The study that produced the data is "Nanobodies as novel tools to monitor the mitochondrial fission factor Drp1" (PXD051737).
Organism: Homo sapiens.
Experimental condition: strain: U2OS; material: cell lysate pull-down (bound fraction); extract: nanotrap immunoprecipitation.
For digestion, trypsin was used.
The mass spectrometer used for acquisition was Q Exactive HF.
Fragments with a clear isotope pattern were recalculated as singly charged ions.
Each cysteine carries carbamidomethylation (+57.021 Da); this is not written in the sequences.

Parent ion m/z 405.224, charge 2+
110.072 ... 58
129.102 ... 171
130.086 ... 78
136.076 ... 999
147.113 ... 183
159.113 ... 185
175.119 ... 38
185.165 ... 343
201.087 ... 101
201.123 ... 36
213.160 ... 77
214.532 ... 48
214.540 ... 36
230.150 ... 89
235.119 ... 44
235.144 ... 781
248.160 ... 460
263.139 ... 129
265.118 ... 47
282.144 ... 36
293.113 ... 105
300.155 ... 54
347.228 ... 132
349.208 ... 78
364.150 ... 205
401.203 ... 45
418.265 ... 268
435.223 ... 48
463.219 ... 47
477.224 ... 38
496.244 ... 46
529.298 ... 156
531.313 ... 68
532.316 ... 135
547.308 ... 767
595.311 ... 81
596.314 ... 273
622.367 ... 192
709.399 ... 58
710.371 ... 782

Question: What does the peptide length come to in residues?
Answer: Peptide length = 7 residues.

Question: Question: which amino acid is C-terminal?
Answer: K (lysine).

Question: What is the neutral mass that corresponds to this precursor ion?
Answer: From (m/z − 1.00728) × 2 we get 808.433 Da.

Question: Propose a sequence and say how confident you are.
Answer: VYEAVTK, confident

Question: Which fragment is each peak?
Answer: y1-H2O+ 129.102 | y1-NH3+ 130.086 | Y immonium 136.076 | y1+ 147.113 | int. EA 201.087 | y4-NH3++ 201.123 | y2-H2O+ 230.150 | a2+ 235.144 | y2+ 248.160 | b2+ 263.139 | int. YE-CO 265.118 | int. EAV-H2O 282.144 | int. YE 293.113 | int. EAV 300.155 | y3+ 347.228 | int. YEA 364.150 | int. EAVT 401.203 | y4+ 418.265 | a4+ 435.223 | b4+ 463.219 | y5-H2O+ 529.298 | y5+ 547.308 | y6+ 710.371

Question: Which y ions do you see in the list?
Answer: y1, y2, y3, y4, y5 and y6.

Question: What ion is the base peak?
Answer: The ion at m/z 136.076 is Y immonium, corresponding to the immonium ion of tyrosine.